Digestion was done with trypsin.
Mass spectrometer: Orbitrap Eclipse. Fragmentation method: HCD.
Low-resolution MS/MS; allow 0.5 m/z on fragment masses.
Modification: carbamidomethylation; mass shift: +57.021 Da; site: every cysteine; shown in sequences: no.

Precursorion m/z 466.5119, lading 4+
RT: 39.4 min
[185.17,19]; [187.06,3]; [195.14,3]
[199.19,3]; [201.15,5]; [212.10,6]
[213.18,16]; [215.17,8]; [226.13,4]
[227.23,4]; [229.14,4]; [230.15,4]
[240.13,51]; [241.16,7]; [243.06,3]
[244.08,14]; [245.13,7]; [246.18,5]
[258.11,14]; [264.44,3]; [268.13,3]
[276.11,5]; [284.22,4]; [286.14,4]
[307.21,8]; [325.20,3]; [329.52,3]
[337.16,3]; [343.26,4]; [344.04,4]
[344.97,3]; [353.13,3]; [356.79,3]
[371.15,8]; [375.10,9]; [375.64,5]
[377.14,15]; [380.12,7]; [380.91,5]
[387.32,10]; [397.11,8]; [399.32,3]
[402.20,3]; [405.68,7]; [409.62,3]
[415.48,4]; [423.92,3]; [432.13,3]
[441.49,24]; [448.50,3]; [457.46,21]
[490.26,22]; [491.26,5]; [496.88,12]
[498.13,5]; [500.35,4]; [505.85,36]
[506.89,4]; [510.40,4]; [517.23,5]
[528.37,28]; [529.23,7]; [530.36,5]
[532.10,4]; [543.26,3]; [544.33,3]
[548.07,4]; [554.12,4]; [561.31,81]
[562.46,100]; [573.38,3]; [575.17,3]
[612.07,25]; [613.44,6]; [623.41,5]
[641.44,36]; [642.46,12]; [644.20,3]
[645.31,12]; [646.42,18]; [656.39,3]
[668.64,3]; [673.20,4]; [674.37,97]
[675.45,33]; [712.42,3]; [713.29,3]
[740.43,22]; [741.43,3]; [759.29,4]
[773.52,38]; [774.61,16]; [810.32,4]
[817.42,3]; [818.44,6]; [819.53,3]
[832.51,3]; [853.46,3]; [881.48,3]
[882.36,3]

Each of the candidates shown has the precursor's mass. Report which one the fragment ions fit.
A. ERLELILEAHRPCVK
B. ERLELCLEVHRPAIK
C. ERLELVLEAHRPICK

Option C. A count of matched b and y ions gives 10 for A, 12 for B and 24 for C.

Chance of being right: 0.99
Annotated peaks: 562.46 y9²⁺; 674.37 b11²⁺; 641.44 b5; 505.85 y8²⁺; 528.37 b4; 612.07 y10²⁺; 441.49 y7²⁺; 740.43 b6; 258.11 a2; 496.88 y8-H2O²⁺; 642.46 b5+i; 371.15 a3 or b6²⁺; 307.21 y2; 529.23 b4+i; 286.14 b2; 881.48 y7; 399.32 b3; 741.43 b6+i